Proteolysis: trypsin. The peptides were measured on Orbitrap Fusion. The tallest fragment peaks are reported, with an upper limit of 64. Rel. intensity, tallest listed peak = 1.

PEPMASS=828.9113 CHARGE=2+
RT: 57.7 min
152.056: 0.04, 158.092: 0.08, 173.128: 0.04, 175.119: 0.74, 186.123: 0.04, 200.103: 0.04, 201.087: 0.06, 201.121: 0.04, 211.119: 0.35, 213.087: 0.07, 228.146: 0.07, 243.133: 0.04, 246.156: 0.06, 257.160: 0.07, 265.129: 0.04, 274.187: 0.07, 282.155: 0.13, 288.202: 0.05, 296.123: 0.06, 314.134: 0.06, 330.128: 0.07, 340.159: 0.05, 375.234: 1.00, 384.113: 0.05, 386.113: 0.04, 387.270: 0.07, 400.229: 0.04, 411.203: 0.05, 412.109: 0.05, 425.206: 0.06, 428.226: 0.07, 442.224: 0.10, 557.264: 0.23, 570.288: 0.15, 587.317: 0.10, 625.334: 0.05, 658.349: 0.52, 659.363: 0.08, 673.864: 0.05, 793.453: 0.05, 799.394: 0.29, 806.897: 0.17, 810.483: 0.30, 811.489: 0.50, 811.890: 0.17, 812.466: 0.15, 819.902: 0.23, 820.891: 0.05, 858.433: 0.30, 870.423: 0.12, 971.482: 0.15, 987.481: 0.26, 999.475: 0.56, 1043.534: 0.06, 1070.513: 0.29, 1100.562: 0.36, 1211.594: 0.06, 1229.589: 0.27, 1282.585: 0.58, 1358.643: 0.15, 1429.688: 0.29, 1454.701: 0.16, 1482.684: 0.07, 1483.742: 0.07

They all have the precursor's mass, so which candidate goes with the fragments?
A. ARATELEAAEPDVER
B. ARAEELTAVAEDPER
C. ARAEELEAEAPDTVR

C
Compare the matched b and y ions: 7 for A, 10 for B and 20 for C.

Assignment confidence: 0.99
Peak labels:
158.092: y1-NH3
173.128: int(TV-CO)
175.119: y1
201.087: int(AE)
201.121: int(TV)
211.119: b2-NH3
213.087: int(PD)
228.146: b2
243.133: int(EL)
257.160: y2-NH3
274.187: y2
282.155: b3-NH3
296.123: int(PDT-H2O)
314.134: int(PDT)
330.128: int(AEE)
375.234: y3
400.229: a4
411.203: b4-NH3
428.226: b4
557.264: b5
570.288: y5-NH3
587.317: y5
658.349: y6
799.394: b7
819.902: p-H2O 2+
858.433: y8
870.423: b8
971.482: a9
987.481: y9
999.475: b9
1070.513: b10
1100.562: y10
1211.594: y11-H2O
1229.589: y11
1282.585: b12
1358.643: y12
1429.688: y13
1482.684: b14